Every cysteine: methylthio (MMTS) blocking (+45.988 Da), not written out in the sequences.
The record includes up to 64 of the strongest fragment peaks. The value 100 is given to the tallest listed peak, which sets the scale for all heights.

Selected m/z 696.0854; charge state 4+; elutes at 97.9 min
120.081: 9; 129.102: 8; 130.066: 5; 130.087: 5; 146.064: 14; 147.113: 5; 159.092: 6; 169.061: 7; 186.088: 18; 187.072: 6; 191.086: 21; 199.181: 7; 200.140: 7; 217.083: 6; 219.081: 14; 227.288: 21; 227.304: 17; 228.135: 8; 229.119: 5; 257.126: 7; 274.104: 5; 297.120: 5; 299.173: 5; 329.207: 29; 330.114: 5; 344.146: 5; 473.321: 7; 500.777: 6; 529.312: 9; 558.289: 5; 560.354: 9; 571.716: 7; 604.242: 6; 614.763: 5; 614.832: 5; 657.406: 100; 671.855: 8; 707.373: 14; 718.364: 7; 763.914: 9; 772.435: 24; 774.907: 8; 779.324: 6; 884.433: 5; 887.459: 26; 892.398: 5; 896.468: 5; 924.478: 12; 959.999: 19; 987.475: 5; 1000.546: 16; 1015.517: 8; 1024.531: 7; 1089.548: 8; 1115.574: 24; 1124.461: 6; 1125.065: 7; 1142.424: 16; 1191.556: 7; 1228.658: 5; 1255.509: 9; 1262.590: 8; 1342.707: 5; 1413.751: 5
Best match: MSEGQAMQAGELIANLDLDDPSAVRK plus a sodium ion in place of a proton (+21.982 Da), site not determined
Certainty: good, 90%
Precursor neutral mass: 2780.312 Da
Matched peaks:
120.081: 9 n/a; 129.102: 8 y1-H2O; 130.066: 5 n/a; 130.087: 5 y1-NH3; 146.064: 14 n/a; 147.113: 5 y1; 159.092: 6 n/a; 169.061: 7 int. EG-H2O; 186.088: 18 int. GQ; 187.072: 6 int. EG; 191.086: 21 a2; 199.181: 7 n/a; 200.140: 7 int. NL-CO; 217.083: 6 int. SE; 219.081: 14 b2; 227.288: 21 n/a; 227.304: 17 n/a; 228.135: 8 int. NL; 229.119: 5 int. LD; 257.126: 7 int. GQA; 274.104: 5 int. SEG; 297.120: 5 n/a; 299.173: 5 int. IAN; 329.207: 29 y6²⁺; 330.114: 5 b3-H2O; 344.146: 5 int. DLD; 473.321: 7 y4; 500.777: 6 y9²⁺; 529.312: 9 n/a; 558.289: 5 y10²⁺; 560.354: 9 y5; 571.716: 7 n/a; 604.242: 6 b6; 614.763: 5 n/a; 614.832: 5 y11²⁺; 657.406: 100 y6; 671.855: 8 y12²⁺; 707.373: 14 y13²⁺; 718.364: 7 n/a; 763.914: 9 y14²⁺; 772.435: 24 y7; 774.907: 8 n/a; 779.324: 6 n/a; 884.433: 5 n/a; 887.459: 26 y8; 892.398: 5 n/a; 896.468: 5 n/a; 924.478: 12 y17²⁺; 959.999: 19 y18²⁺; 987.475: 5 n/a; 1000.546: 16 y9; 1015.517: 8 y19-NH3²⁺; 1024.531: 7 n/a; 1089.548: 8 y20²⁺; 1115.574: 24 y10; 1124.461: 6 n/a; 1125.065: 7 y21²⁺; 1142.424: 16 b11; 1191.556: 7 n/a; 1228.658: 5 y11; 1255.509: 9 b12; 1262.590: 8 n/a; 1342.707: 5 y12; 1413.751: 5 n/a

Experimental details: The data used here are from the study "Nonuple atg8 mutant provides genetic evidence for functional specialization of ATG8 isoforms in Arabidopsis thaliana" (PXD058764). Sample origin: Arabidopsis thaliana. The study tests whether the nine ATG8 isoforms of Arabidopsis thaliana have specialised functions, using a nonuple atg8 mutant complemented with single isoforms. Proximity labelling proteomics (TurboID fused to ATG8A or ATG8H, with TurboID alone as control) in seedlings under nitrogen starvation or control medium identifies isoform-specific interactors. Sample details: strain: Col-0; material: seedlings, 7-day-old; extract: streptavidin pull-down of biotinylated proteins, on-bead trypsin digest. The protease here was trypsin. The instrument in this experiment was Orbitrap Exploris 480; ions were fragmented by HCD.